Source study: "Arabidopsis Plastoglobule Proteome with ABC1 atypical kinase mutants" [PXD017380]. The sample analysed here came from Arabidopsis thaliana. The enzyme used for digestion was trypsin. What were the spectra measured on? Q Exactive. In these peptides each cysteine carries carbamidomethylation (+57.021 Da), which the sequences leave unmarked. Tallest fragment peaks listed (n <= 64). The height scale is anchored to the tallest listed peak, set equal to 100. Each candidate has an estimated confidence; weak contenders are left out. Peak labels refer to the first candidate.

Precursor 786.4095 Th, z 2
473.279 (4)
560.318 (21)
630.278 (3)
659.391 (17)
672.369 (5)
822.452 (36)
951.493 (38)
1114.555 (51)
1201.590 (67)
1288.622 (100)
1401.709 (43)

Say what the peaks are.
m/z 560.318: y5
m/z 659.391: y6
m/z 822.452: y7
m/z 951.493: y8
m/z 1114.555: y9
m/z 1201.590: y10
m/z 1288.622: y11
m/z 1401.709: y12

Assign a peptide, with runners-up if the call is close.
AVLSSYEYVSQGLR (near certain, 99%)

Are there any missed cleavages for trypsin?
Count: 0.